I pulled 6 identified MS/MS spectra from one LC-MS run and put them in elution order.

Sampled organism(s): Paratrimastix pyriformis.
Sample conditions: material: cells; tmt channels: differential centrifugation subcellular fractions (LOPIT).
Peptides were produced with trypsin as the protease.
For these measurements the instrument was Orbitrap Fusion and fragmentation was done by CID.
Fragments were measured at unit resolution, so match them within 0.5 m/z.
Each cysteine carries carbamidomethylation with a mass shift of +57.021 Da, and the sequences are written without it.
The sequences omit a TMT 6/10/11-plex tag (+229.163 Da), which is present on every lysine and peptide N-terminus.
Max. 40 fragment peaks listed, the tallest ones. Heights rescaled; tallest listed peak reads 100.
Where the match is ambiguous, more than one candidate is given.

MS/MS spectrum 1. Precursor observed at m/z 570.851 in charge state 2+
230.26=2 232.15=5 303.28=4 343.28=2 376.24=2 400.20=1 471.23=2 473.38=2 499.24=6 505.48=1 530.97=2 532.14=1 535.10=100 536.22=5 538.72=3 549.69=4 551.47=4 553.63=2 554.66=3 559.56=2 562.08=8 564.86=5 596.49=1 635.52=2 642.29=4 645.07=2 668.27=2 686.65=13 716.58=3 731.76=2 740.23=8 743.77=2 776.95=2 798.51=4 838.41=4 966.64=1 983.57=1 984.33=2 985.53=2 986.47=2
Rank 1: LGVPLEAGR
Estimated confidence: 90%
PTMs: only the fixed ones; Protein: Cell envelope integrity protein TolA (PAPYR_3862, A0ABQ8US02); Measured neutral mass: 1139.687 Da; Order taken from the database: G2-V3, P4-E6, G8-R9
Annotation: y2 = 232.15, y3 = 303.28, b3 = 499.24, parent-H2O^2 = 562.08, y6 = 642.29, y8 = 798.51, b6 = 838.41

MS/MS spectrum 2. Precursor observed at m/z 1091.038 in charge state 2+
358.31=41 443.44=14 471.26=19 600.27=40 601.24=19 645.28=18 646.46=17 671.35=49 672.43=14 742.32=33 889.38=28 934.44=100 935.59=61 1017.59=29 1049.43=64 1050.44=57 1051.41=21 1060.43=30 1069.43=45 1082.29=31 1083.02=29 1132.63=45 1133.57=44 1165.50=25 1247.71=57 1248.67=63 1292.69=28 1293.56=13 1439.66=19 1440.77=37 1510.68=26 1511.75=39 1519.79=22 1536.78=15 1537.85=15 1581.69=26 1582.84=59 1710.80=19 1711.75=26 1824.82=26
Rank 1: QIEAAFQDDSTTPEMLR
Estimated confidence: 99%
PTMs: only the fixed ones; Protein: Transcription elongation factor (PAPYR_3573, A0ABQ8ULX8); Measured neutral mass: 2180.061 Da; Order taken from the database: S10-T12, P13-R17
Annotation: b1 = 358.31, a2 = 443.44, b2 = 471.26, b3 = 600.27, b3 M+1 = 601.24, y5 = 645.28, b4 = 671.35, b4 M+1 = 672.43, b5 = 742.32, b6 = 889.38, y8 = 934.44, y8 M+1 = 935.59, b7 = 1017.59, y9 = 1049.43, parent-H2O^2 = 1082.29, parent-NH3^2 = 1083.02, b8 = 1132.63, b9 = 1247.71, y11 = 1292.69, y11 M+1 = 1293.56, y12 = 1439.66, y13 = 1510.68, b12-NH3 = 1519.79, b12 = 1536.78, b12 M+1 = 1537.85, y14 = 1581.69, y15 = 1710.80

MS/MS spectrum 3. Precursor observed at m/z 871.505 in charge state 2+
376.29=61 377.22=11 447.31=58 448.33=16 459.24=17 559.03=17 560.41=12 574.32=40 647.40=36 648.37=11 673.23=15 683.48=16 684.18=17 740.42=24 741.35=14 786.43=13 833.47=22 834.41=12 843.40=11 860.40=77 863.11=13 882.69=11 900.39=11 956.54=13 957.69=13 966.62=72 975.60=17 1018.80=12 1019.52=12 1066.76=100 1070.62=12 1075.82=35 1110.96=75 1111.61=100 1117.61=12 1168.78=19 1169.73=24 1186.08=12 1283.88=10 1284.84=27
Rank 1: TQDVLLGLVDQVGR
Estimated confidence: 90%
PTMs: only the fixed ones; Protein: Uncharacterized protein (PAPYR_5674, A0ABQ8UP38); Measured neutral mass: 1740.995 Da; Order taken from the database: T1-L6, G7-R14
Annotation: y4 or b2 = 459.24, y5 or b3 = 574.32, y6 or b4 = 673.23, b5 or y7 = 786.43, y8 = 843.40, y9 or b7 = 956.54, y11 or b9 = 1168.78, y12 or b10 = 1283.88

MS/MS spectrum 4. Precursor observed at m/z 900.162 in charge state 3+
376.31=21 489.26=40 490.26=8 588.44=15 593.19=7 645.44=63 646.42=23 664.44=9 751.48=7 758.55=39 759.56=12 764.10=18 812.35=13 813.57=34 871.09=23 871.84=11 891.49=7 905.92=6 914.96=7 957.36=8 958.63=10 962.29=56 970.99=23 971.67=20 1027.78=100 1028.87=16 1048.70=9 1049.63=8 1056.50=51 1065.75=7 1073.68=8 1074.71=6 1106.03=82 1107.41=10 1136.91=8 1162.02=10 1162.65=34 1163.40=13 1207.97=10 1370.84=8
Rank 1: SVGAHMPDVTACAVDSLLGVLK
Estimated confidence: 90%
PTMs: only the fixed ones; Protein: ZZ-type domain-containing protein (PAPYR_6904, A0ABQ8UJT9); Measured neutral mass: 2697.464 Da; Order taken from the database: S1-M6, P7-A13, S16-L17
Annotation: y1 = 376.31, y2 = 489.26, y2 M+1 = 490.26, y3 = 588.44, y4 = 645.44, y4 M+1 = 646.42, y5 = 758.55, y5 M+1 = 759.56, b13^2 = 764.10, b6 = 812.35, b14^2 = 813.57, b15^2 = 871.09, b7-H2O = 891.49, y7 = 958.63, b17^2 = 970.99, b18^2 = 1027.78, b19^2 = 1056.50, y8 = 1073.68, y8 M+1 = 1074.71, b20^2 = 1106.03, b21^2 = 1162.02

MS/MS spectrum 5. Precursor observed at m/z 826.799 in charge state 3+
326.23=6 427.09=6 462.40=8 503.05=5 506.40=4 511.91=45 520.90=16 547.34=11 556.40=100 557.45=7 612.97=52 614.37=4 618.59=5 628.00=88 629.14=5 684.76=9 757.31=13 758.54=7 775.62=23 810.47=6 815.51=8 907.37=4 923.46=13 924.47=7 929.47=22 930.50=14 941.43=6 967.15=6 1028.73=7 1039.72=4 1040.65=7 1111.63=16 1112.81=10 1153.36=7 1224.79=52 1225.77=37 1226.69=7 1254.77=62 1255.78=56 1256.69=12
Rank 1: VLAEDPSVALPEVTPLASWVR
Estimated confidence: 90%
PTMs: only the fixed ones; Protein: Pre-rRNA-processing protein RIX1 N-terminal domain-containing protein (PAPYR_251, A0ABQ8UVU8); Measured neutral mass: 2477.375 Da; Order taken from the database: V1-D5, P6-S7, P11-E12, T14-A17, S18-R21
Annotation: b8^2 = 520.90, y4 = 547.34, b9^2 = 556.40, b10^2 = 612.97, a4 = 614.37, y11^2 = 628.00, y12^2 = 684.76, b5 = 757.31, b13^2 = 775.62, y7-H2O = 810.47, b7-H2O = 923.46, b7-H2O M+1 = 924.47, y8 = 929.47, y8 M+1 = 930.50, b7 = 941.43, y9 = 1028.73, b8 = 1040.65, b9 = 1111.63, b9 M+1 = 1112.81, b10 = 1224.79, b10 M+1 = 1225.77, y11 = 1254.77, y11 M+1 = 1255.78

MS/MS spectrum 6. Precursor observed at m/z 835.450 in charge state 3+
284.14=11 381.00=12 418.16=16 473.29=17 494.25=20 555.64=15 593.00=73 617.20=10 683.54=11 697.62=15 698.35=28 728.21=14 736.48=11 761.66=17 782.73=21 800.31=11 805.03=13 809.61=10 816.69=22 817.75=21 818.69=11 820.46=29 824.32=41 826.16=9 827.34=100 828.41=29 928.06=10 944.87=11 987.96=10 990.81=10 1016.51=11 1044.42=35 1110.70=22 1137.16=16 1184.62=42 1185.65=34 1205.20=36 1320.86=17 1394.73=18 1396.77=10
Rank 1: CQVPLPGEPLPAWADLLWGR
Estimated confidence: 90%
PTMs: only the fixed ones; Protein: Transformation/transcription domain-associated protein (PAPYR_1892, A0ABQ8URJ0); Measured neutral mass: 2503.328 Da; Order taken from the database: C1-V3, P4-L5, P6-E8, P9-L10, P11-A12, W13-L16, G19-R20
Annotation: y3 = 418.16, y10^2 = 593.00, b3 = 617.20, y12^2 = 698.35, b5 = 827.34, b5 M+1 = 828.41, y17^2 = 944.87, b16^2 = 987.96, y8 = 1016.51, b17^2 = 1044.42, b8 = 1110.70, b18^2 = 1137.16, y10 = 1184.62, y10 M+1 = 1185.65, b10 = 1320.86, y12 = 1394.73